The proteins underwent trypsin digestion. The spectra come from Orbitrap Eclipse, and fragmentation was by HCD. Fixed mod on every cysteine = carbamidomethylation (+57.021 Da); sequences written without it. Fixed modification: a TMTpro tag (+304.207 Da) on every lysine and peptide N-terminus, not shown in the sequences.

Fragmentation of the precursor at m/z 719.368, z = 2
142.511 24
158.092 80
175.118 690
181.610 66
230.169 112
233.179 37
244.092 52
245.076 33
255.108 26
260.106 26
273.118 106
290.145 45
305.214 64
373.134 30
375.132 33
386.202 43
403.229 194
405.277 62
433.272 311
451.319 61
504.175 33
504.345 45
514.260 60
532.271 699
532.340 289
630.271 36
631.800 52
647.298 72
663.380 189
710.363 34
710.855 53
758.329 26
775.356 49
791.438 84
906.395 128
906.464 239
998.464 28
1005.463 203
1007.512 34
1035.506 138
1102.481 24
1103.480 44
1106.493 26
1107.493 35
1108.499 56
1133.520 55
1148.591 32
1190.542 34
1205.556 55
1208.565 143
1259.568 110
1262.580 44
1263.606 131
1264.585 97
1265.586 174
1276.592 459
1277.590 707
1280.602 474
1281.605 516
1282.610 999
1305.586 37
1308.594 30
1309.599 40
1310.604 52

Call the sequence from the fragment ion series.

For the precursor at m/z 719.368 in charge state 2+, the neutral mass is 1436.721 Da.

Starting from water plus a proton (19.018), the y series reads from the C-terminus:
y1 175.118: +156.100 = R
y2 290.145: +115.027 = D
y3 403.229: +113.084 = L/I
y4 532.271: +129.042 = E
y5 647.298: +115.027 = D
y6 775.356: +128.058 = Q
y7 906.395: +131.039 = M
y8 1005.463: +99.068 = V
From the last y ion to the whole peptide (MH+): 432.27 = Q with the terminal +304.21

b ions, from the N-terminus, starting at a proton (1.007):
b1 433.272: +432.265 = Q with the terminal +304.21
b2 532.340: +99.068 = V
b3 663.380: +131.040 = M
b4 791.438: +128.058 = Q
b5 906.464: +115.026 = D
b6 1035.506: +129.042 = E
b7 1148.591: +113.085 = L/I
b8 1263.606: +115.015 = D
Remaining mass between the last b ion and MH+ - H2O: 156.11 = R

QVMQDELDR is the matched peptide, and its calculated mass is 1436.725 Da. Telling L from I takes more than these masses.

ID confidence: 99%
Marked peaks:
mz,ion
175.118,y1
290.145,y2
403.229,y3
532.271,y4
647.298,y5
775.356,y6
906.395,y7
1005.463,y8
433.272,b1
532.340,b2
663.380,b3
791.438,b4
906.464,b5
1035.506,b6
1148.591,b7
1263.606,b8
158.092,y1-NH3
273.118,y2-NH3
386.202,y3-NH3
514.260,y4-H2O
630.271,y5-NH3
758.329,y6-NH3
405.277,a1
504.345,a2
1007.512,a6
710.363,precursor-H2O 2+
710.855,precursor-NH3 2+
244.092,int(QD)
245.076,int(DE)
260.106,int(MQ)
373.134,int(QDE)
375.132,int(MQD)
504.175,int(MQDE)
305.214,intact tag